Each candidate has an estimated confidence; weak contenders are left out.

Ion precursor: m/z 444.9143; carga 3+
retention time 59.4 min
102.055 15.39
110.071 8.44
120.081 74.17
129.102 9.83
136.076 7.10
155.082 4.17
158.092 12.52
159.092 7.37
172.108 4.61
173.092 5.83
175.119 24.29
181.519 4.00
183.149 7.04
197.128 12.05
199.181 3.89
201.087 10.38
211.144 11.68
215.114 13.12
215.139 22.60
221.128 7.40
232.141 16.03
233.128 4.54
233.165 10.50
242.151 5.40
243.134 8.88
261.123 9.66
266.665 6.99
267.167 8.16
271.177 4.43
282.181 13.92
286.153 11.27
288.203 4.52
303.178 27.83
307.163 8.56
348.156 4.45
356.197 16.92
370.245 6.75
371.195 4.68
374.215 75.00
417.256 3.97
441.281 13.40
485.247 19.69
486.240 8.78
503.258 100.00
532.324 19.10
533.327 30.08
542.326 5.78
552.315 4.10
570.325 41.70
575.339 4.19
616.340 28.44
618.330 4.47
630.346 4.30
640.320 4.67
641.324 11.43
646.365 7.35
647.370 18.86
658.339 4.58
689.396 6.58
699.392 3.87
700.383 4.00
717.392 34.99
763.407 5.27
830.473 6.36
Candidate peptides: {"KAAVAEFLEAAGR": 0.99}
Chemical formula: C59H97N17O18; Mass error: +1.0 ppm; Matched intensity: 67%; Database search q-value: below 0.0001; Order not shown by the fragments: K1-A3
Peak identities: 175.12 -> y(1) +R, 232.14 -> y(2) +G, 303.18 -> y(3) +A, 374.22 -> y(4) +A, 503.26 -> y(5) +E, 616.34 -> y(6) +L, 763.41 -> y(7) +F, 271.18 -> b(3) +KAA, 370.25 -> b(4) +V, 441.28 -> b(5) +A, 570.33 -> b(6) +E, 717.39 -> b(7) +F, 830.47 -> b(8) +L, 158.09 -> y(1)-NH3, 215.11 -> y(2)-NH3, 286.15 -> y(3)-NH3, 485.25 -> y(5)-H2O, 552.32 -> b(6)-H2O, 542.33 -> a(6), 689.40 -> a(7), 173.09 -> internal AE-CO, 201.09 -> internal AE, 215.14 -> internal LE-CO, 242.15 -> internal AAV, 243.13 -> internal LE, 348.16 -> internal AEF, 371.20 -> internal AVAE, 102.06 -> immonium E, 120.08 -> immonium F

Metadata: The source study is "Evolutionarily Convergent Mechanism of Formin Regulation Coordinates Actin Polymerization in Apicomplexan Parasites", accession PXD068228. The material is from Toxoplasma gondii ME49. Bead-bound proteins boiled in reducing buffer, partly separated on 12% Bis-Tris gel, Coomassie-stained, excised, reduced, alkylated, trypsin-digested in gel; 2 h C18 nanoLC on Orbitrap Eclipse, data-dependent HCD MS2. Conditions of this sample: strain: ME49; extract: in-gel tryptic digest. The peptides result from digestion with trypsin. Instrument: Orbitrap Eclipse.